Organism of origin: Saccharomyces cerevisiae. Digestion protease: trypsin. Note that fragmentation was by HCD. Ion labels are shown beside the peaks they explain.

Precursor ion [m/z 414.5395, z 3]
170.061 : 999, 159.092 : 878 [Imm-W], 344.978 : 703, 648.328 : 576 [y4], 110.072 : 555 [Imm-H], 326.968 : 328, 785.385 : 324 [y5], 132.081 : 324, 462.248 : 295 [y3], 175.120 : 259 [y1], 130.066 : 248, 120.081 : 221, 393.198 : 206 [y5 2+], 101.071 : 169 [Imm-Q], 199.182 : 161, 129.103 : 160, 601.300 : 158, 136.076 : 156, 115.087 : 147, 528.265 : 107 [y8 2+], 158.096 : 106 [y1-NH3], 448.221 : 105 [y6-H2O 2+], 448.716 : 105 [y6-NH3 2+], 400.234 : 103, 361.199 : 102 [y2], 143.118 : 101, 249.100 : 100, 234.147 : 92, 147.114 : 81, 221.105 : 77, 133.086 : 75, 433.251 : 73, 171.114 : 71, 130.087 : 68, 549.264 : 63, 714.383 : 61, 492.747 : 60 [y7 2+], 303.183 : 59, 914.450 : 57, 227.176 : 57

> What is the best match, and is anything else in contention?
1) WAAQHWTWR (0.99)

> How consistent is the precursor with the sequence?
By calculation the m/z is 414.5369, which means an error of +6.2 ppm.

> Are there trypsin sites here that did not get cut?
No.